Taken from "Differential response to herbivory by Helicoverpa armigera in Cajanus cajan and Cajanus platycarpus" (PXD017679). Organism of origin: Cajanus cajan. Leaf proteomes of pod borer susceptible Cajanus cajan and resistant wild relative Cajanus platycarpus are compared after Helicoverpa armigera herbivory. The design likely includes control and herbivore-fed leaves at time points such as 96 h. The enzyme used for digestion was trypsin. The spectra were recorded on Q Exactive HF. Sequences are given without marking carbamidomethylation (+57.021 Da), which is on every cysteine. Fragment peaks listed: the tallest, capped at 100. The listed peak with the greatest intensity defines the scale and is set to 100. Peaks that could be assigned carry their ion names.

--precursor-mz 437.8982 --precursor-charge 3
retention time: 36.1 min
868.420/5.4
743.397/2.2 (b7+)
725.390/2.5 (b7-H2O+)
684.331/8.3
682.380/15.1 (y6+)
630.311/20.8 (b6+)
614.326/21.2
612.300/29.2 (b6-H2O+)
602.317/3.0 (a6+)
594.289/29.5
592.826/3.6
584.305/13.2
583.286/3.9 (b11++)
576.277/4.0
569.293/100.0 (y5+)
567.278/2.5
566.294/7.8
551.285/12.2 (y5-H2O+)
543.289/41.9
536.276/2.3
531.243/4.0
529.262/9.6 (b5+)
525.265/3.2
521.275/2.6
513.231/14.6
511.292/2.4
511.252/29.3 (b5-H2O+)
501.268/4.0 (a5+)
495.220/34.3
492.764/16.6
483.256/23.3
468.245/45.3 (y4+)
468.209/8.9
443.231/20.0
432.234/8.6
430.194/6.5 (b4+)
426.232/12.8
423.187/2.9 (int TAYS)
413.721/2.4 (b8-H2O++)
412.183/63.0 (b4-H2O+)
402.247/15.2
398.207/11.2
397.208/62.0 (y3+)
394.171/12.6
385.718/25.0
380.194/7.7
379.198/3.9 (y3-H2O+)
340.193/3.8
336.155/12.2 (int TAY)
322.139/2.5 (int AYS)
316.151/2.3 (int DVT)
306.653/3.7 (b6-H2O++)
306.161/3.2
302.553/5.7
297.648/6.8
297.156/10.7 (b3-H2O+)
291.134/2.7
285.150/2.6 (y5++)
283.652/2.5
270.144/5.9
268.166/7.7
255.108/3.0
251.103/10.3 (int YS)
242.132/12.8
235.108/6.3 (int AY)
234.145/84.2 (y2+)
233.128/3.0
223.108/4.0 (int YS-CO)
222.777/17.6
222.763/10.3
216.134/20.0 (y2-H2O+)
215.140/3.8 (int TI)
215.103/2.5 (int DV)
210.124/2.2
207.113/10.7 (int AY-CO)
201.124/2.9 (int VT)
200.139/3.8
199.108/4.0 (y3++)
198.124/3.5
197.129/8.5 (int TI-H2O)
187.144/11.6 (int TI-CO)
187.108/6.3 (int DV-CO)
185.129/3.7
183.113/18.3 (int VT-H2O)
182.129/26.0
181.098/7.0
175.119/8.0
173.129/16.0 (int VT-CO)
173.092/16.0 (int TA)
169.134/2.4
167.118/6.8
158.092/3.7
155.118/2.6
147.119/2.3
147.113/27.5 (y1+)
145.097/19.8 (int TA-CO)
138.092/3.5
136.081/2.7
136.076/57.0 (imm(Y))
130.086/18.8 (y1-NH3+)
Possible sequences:
1. EGKDVTITAYSK, 99%
Elemental formula: C57H94N14O21; Calculated mass: 1310.6718 Da; Protein: Pyruvate dehydrogenase E1 component subunit beta (KK1_019650, A0A151TDC8); Organism: Cajanus cajan; Neutral mass: 1310.673 Da; Residues whose order the peaks leave open: E1-D4